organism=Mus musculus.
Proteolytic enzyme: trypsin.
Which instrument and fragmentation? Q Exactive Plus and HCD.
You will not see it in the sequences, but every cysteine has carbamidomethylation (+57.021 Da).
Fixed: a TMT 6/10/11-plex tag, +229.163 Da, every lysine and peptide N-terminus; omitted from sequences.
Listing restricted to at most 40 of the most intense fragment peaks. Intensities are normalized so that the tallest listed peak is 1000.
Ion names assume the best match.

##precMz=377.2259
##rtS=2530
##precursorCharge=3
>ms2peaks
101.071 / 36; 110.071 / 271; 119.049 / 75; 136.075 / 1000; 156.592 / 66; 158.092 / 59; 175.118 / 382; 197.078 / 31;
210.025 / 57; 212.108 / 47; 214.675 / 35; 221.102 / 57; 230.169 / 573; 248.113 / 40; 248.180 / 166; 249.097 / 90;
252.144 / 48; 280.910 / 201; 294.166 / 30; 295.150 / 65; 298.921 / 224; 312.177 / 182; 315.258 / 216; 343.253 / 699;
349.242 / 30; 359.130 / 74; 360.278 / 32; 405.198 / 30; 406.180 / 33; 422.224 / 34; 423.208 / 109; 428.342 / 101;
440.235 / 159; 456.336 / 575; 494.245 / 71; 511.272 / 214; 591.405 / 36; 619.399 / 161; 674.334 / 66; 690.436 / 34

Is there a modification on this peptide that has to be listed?
No.

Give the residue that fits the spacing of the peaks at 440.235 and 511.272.
Between the peaks lies a gap of 71.037, matching alanine (A), for which the residue mass is 71.037.

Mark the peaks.
- 175.12: y1 +R
- 312.18: y2 +H
- 156.59: y2^2
- 440.24: y3 +Q
- 511.27: y4 +A
- 674.33: y5 +Y
- 343.25: b1 +L
- 456.34: b2 +I
- 619.40: b3 +Y
- 690.44: b4 +A
- 158.09: y1-NH3
- 294.17: y2-H2O
- 295.15: y2-NH3
- 422.22: y3-H2O
- 423.21: y3-NH3
- 212.11: y3-NH3^2
- 494.25: y4-NH3
- 315.26: a1
- 428.34: a2
- 591.41: a3
- 101.07: Q immonium
- 110.07: H immonium
- 136.08: Y immonium
- 230.17: tag ion

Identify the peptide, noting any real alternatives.
LIYAQHR 0.99

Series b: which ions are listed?
b1, b2, b3 and b4.

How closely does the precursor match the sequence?
Calc. m/z 377.2275, error -4.2 ppm.